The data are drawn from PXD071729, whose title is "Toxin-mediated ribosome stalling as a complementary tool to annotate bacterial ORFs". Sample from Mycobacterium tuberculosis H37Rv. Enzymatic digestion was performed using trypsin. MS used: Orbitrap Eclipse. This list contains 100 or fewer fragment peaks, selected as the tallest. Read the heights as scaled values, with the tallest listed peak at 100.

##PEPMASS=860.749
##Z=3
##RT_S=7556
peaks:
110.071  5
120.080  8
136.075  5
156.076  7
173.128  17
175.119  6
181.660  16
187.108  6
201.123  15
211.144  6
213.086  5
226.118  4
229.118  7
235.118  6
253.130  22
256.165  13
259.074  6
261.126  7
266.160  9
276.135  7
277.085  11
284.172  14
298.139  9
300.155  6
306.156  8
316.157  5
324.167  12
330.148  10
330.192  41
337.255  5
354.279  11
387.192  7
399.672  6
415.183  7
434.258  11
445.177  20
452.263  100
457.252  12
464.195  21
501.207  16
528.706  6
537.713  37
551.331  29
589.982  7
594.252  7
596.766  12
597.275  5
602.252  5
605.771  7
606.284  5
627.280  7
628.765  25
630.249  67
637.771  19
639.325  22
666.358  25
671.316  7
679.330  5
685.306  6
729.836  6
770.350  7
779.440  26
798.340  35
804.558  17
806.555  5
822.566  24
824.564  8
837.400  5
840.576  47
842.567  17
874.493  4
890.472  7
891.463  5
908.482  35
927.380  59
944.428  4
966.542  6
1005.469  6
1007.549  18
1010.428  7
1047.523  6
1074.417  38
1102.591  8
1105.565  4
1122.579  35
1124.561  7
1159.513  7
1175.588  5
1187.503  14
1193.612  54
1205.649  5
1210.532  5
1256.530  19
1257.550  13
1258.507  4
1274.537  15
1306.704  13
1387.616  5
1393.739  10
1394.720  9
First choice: RNDDEPAEM(ox)LSIADVEIDVPAHK
Confidence: confident, 99%
Next best: none
Modifications: oxidation on M9
Chemical formula: C108H174N30O41S
Share of listed intensity explained: 64%
Bonds covered: 16 of 22
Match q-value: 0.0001
Order not fixed by the main ion series: R1-D4, P6-A7, P20-A21, H22-K23
Marked peaks: {"110.071": "imm. H", "173.128": "internal-LS-CO", "201.123": "internal-LS", "229.118": "internal-VE", "259.074": "internal-EM(ox)-H2O", "261.126": "internal-M(ox)L", "266.160": "y2-H2O", "277.085": "internal-EM(ox)", "284.172": "y2", "298.139": "internal-EPA", "300.155": "internal-IAD", "306.156": "internal-PAH", "399.672": "b7^2", "415.183": "internal-ADVE", "445.177": "internal-PAEM(ox)", "452.263": "y4", "464.195": "b8^2", "501.207": "b4", "528.706": "b9-H2O^2", "537.713": "b9^2", "551.331": "y5", "594.252": "b10^2", "602.252": "a5", "628.765": "b11-H2O^2", "630.249": "b5", "637.771": "b11^2", "666.358": "y6", "685.306": "b12-H2O^2", "729.836": "b13^2", "779.440": "y7", "798.340": "b7", "890.472": "y8-H2O", "891.463": "y8-NH3", "908.482": "y8", "927.380": "b8", "1007.549": "y9", "1074.417": "b9", "1105.565": "y10-NH3", "1122.579": "y10", "1159.513": "a10", "1187.503": "b10", "1193.612": "y11", "1210.532": "b11-CH4SO", "1256.530": "b11-H2O", "1274.537": "b11", "1306.704": "y12", "1387.616": "b12", "1393.739": "y13"}